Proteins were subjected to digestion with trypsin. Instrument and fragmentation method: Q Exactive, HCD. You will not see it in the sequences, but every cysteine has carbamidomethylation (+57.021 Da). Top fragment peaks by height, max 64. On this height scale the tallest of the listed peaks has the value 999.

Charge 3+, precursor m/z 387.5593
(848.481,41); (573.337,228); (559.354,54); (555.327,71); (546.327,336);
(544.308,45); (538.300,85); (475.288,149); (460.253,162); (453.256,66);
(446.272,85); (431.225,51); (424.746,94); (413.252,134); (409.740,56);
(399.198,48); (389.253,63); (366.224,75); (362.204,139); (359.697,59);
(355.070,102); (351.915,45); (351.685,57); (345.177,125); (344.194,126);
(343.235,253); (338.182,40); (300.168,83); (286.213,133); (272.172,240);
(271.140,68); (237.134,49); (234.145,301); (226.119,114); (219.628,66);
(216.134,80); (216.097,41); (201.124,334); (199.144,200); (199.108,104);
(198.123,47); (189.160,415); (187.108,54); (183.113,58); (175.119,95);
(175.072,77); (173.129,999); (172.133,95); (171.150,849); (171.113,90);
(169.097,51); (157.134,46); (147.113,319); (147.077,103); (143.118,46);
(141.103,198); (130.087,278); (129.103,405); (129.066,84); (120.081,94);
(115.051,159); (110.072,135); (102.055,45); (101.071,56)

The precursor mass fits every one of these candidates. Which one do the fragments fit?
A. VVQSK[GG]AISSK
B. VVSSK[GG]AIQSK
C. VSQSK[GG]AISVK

Answer: B (VVSSK[GG]AIQSK). Matches among the b and y ions: 3 for A, 6 for B and 2 for C.

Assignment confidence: secure
Peak assignments: 101.07 is immonium Q, 129.10 is y1-H2O, 130.09 is y1-NH3, 147.11 is y1, 171.15 is a2, 199.14 is b2, 216.13 is y2-H2O, 234.15 is y2, 344.19 is y3-H2O, 345.18 is y3-NH3, 362.20 is y3, 475.29 is y4, 546.33 is y5, 555.33 is int. K[GG]AIQ